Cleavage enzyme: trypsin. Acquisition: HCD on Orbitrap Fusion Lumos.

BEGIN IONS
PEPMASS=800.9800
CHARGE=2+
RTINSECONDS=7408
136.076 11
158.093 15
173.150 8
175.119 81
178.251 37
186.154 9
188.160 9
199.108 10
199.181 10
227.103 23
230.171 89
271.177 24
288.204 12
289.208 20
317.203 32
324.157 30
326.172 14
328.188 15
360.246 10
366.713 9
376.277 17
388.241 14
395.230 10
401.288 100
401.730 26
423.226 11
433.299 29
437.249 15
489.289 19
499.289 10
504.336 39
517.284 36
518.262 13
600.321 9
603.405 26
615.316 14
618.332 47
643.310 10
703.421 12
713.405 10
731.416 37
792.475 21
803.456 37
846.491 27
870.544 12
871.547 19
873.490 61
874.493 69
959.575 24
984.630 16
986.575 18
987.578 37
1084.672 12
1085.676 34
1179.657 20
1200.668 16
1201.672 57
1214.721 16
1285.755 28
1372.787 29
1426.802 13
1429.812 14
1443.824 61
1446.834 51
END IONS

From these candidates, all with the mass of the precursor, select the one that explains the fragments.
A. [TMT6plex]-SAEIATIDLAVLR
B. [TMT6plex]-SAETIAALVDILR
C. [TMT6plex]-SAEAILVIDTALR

[TMT6plex]-SAETIAALVDILR, option B.

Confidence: 0.99
Interpreted peaks:
- 158.093: y_1-NH3+
- 175.119: y_1+
- 230.171: tag ion
- 271.177: y_2-NH3+
- 288.204: y_2+
- 289.208: a_1+
- 317.203: b_1+
- 328.188: int(LVD)
- 360.246: a_2+
- 388.241: b_2+
- 401.288: y_3+
- 489.289: a_3+
- 499.289: y_4-NH3+
- 517.284: b_3+
- 600.321: b_4-H2O+
- 618.332: b_4+
- 703.421: a_5+
- 713.405: b_5-H2O+
- 731.416: b_5+
- 870.544: y_8+
- 873.490: b_7+
- 986.575: b_8+
- 1084.672: y_10+
- 1200.668: b_10+